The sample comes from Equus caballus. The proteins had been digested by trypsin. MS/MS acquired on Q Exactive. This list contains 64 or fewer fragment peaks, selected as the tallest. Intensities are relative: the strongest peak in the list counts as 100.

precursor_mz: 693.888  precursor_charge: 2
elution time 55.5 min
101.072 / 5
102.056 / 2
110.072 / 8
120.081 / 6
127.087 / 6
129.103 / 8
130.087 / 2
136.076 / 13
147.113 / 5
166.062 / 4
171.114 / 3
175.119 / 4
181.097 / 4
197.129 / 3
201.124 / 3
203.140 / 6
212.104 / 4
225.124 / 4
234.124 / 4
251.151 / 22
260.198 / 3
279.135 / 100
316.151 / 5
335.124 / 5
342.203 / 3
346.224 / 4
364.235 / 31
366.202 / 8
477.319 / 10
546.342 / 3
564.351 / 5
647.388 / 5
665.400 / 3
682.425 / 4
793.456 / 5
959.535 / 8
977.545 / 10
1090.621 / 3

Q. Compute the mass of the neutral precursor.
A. The neutral mass is 1385.761 Da, from (m/z − 1.00728) × 2.

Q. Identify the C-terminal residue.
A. Tyrosine, written Y.

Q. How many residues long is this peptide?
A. It has 12 residues.

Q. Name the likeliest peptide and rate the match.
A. IHLISTQTTIPY
Confidence in the match: confident

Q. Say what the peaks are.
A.
  101.072 Q immonium
  110.072 H immonium
  136.076 Y immonium
  201.124 int(IS)
  251.151 b2
  279.135 y2
  346.224 b3-H2O
  364.235 b3
  477.319 b4
  546.342 b5-H2O
  564.351 b5
  647.388 b6-H2O
  665.400 b6
  793.456 b7
  977.545 b9-H2O
  1090.621 b10-H2O

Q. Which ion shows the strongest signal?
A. The peak at m/z 279.135 comes from y2, that is, the last 2 residues (PY), charge 1+.

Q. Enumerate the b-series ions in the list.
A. b2, b3, b4, b5, b6 and b7.